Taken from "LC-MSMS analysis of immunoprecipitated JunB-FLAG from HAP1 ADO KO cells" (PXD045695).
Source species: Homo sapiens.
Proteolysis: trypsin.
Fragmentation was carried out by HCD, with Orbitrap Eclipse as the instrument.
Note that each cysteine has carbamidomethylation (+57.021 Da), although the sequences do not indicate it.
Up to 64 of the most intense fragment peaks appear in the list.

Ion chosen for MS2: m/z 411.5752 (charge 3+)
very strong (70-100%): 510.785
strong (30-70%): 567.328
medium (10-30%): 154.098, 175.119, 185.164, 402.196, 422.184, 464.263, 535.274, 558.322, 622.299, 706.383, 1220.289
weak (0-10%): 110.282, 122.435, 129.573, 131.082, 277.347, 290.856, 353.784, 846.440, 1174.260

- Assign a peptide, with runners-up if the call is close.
  #1 VLSARELFAAR - 99%

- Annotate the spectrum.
  m/z 175.119: y1
m/z 185.164: a2
m/z 464.263: y4
m/z 510.785: y9++
m/z 558.322: y10-H2O++
m/z 567.328: y10++
m/z 706.383: y6

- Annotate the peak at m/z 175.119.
  Peak m/z 175.119 -> y1: the last residue (R), charge 1+.

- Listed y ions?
  y1, y4, y6, y9 and y10.

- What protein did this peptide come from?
  tRNA-splicing endonuclease subunit Sen54 (TSEN54, Q7Z6J9), residues 17 to 27.